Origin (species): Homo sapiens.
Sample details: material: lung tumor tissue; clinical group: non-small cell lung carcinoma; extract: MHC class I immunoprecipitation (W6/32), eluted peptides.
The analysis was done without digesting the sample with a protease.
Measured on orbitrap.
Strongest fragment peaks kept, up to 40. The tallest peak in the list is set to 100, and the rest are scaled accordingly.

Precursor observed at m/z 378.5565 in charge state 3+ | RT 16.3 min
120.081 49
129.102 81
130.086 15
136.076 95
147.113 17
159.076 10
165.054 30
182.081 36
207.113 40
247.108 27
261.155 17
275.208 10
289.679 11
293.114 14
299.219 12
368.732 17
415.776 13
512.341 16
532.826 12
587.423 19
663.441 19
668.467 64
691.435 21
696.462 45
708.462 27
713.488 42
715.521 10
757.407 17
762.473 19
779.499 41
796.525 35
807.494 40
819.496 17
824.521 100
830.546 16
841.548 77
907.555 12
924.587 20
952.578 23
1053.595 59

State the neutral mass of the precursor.
Mass (neutral) 1132.648 Da, computed as (m/z − 1.00728) × 3.

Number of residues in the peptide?
The peptide has 9 residues.

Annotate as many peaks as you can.
136.08 = Y immonium; 182.08 = y1; 293.11 = y2-NH3; 512.34 = b4; 668.47 = a6; 696.46 = b6; 796.53 = a7; 807.49 = b7-NH3; 824.52 = b7; 924.59 = a8; 952.58 = b8

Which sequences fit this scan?
RARKLAQQY (prob. 0.98)